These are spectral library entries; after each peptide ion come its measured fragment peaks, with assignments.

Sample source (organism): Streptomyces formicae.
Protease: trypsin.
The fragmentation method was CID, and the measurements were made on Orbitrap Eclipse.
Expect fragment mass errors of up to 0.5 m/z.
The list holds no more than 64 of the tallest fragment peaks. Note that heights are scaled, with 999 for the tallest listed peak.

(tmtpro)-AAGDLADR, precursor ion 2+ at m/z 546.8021
474.3 (int. 999) y4
619.3 (int. 950) b4
918.5 (int. 607) b7
468.1 (int. 526)
935.5 (int. 333)
520.7 (int. 314)
537.8 (int. 269) precursor-H2O++
936.5 (int. 236)
932.4 (int. 226)
494.3 (int. 225)
723.3 (int. 209)
937.5 (int. 201)
938.5 (int. 185)
518.2 (int. 155)
175.1 (int. 155) y1
511.6 (int. 151)
722.4 (int. 151)
803.5 (int. 114) b6
934.5 (int. 109)
778.5 (int. 107)
538.2 (int. 103)
717.4 (int. 98) y7
521.3 (int. 97)
732.5 (int. 95) b5
458.8 (int. 90)
458.3 (int. 89)
779.4 (int. 80)
376.2 (int. 79) b1
512.0 (int. 79)
933.5 (int. 71)
535.1 (int. 69)
497.2 (int. 65)
559.3 (int. 65)
520.1 (int. 59)
473.9 (int. 54)
522.4 (int. 49)
447.2 (int. 49) b2
931.4 (int. 49)
489.6 (int. 46)
964.4 (int. 44)
524.7 (int. 44)
493.8 (int. 43)
670.8 (int. 43)
534.6 (int. 43)
444.3 (int. 43)
475.3 (int. 43) y4 13C
919.4 (int. 43) b7 13C
504.3 (int. 42) b3
525.9 (int. 41)
529.2 (int. 41)
529.5 (int. 39)
740.8 (int. 38)
620.5 (int. 36) b4 13C
528.7 (int. 36)
724.4 (int. 35)
532.6 (int. 35)
486.1 (int. 34)
482.4 (int. 33)
530.2 (int. 31)
788.4 (int. 31)
361.6 (int. 29)
652.7 (int. 28)
273.1 (int. 27) y2-NH3
451.3 (int. 27)
Conf.: 98%

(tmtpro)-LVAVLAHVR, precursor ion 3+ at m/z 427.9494
588.4 (int. 999) b3
482.3 (int. 985) y4
687.5 (int. 918) b4
595.4 (int. 786) y5
411.2 (int. 680) y3
298.2 (int. 377) y5++
517.3 (int. 307) b2
344.2 (int. 303) b4++
410.1 (int. 246)
347.7 (int. 233) y6++
400.8 (int. 223) b5++
483.2 (int. 215) y4 13C
589.4 (int. 183) b3 13C
596.4 (int. 169) y5 13C
383.3 (int. 162) y7++
688.4 (int. 158) b4 13C
418.6 (int. 150)
504.9 (int. 142) b7++
241.6 (int. 141) y4++
412.2 (int. 137) y3 13C
554.5 (int. 125) b8++
206.1 (int. 123) y3++
274.2 (int. 113) y2
419.2 (int. 112)
694.5 (int. 110) y6
400.1 (int. 98)
392.7 (int. 85)
418.2 (int. 85) b1
391.4 (int. 83)
294.7 (int. 83) b3++
686.5 (int. 69)
348.2 (int. 64)
298.7 (int. 63)
800.6 (int. 62) b5
345.1 (int. 60)
392.2 (int. 59)
406.2 (int. 55)
478.3 (int. 54)
765.6 (int. 51) y7
416.6 (int. 51)
175.1 (int. 50) y1
414.2 (int. 49)
343.8 (int. 49)
505.4 (int. 48)
871.6 (int. 47) b6
344.7 (int. 45)
587.4 (int. 43)
404.3 (int. 41)
332.2 (int. 40)
378.2 (int. 40)
228.1 (int. 39)
766.5 (int. 39)
390.1 (int. 38)
384.2 (int. 36)
518.3 (int. 36) b2 13C
419.7 (int. 35)
451.2 (int. 35)
687.1 (int. 34)
490.7 (int. 34)
185.1 (int. 34)
357.1 (int. 33)
582.4 (int. 32)
229.1 (int. 32)
259.1 (int. 32)
Conf.: 99%

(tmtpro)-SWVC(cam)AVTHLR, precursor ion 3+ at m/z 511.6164
526.3 (int. 999) y4
677.4 (int. 851) b3
428.7 (int. 753) y7++
578.3 (int. 659) b2
625.4 (int. 635) y5
696.5 (int. 617) y6
856.5 (int. 577) y7
409.2 (int. 488)
454.7 (int. 384) b5++
908.5 (int. 339) b5
373.7 (int. 317)
425.2 (int. 311) y3
678.4 (int. 261) b3 13C
339.2 (int. 257)
419.1 (int. 250)
505.7 (int. 240) precursor-H2O+++
679.7 (int. 191)
746.4 (int. 184)
837.3 (int. 178) b4
462.2 (int. 176)
502.8 (int. 174)
554.9 (int. 171) b7++
857.5 (int. 170) y7 13C
451.4 (int. 154)
866.6 (int. 144)
496.8 (int. 143)
348.7 (int. 142) y6++
697.4 (int. 140) y6 13C
303.0 (int. 139)
527.3 (int. 131) y4 13C
325.2 (int. 128)
478.3 (int. 127) y8++
865.6 (int. 126)
502.4 (int. 125)
288.2 (int. 125) y2
626.4 (int. 123) y5 13C
862.5 (int. 118)
313.2 (int. 116) y5++
548.3 (int. 114)
263.5 (int. 114)
429.3 (int. 113)
614.4 (int. 112)
459.7 (int. 111)
419.6 (int. 109)
864.6 (int. 108)
688.9 (int. 107)
579.3 (int. 107) b2 13C
461.3 (int. 105)
623.3 (int. 104) b8++
493.4 (int. 102)
689.4 (int. 97)
909.5 (int. 95) b5 13C
485.4 (int. 94)
867.6 (int. 93)
688.4 (int. 92)
459.2 (int. 91)
476.2 (int. 88)
374.2 (int. 85)
409.7 (int. 82)
475.8 (int. 80)
541.3 (int. 78)
605.5 (int. 75)
455.3 (int. 71)
392.2 (int. 69) b1
Conf.: 99%